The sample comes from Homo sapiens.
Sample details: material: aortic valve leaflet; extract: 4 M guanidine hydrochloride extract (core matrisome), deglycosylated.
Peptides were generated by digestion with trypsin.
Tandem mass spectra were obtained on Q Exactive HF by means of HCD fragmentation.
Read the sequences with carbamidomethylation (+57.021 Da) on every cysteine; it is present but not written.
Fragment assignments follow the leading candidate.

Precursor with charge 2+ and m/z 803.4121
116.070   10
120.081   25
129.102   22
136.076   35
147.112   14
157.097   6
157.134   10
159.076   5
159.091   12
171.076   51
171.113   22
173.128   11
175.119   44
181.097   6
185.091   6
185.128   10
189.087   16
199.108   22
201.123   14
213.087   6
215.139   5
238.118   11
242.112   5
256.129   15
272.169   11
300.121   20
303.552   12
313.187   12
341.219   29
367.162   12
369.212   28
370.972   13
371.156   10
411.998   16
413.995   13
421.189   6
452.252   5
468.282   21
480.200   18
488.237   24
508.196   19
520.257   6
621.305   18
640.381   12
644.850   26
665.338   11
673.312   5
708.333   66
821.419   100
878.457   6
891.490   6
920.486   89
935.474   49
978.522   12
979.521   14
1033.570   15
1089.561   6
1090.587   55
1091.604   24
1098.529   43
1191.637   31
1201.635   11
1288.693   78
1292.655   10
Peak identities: 175.119 is y1; 421.189 is y3; 520.257 is y4; 621.305 is y5; 708.333 is y6; 821.419 is y7; 920.486 is y8; 1033.570 is y9; 1090.587 is y10; 1191.637 is y11; 1288.693 is y12; 644.850 is y12++; 189.087 is b2; 171.076 is b2-H2O; 300.121 is b3-H2O; 159.076 is int(TG); 171.113 is int(GL); 173.128 is int(LS-CO); 181.097 is int(PT-H2O); 199.108 is int(PT); 201.123 is int(LS); 238.118 is int(PTG-H2O); 256.129 is int(PTG); 369.212 is int(PTGL); 468.282 is int(PTGLV)
Call: STEPTGLVLSTVMDR, confident, 99%
Precursor error: +1.0 ppm | From protein: Versican core protein (VCAN, P13611) | Measured neutral mass: 1604.810 Da | Specificity: one end was not made by the enzyme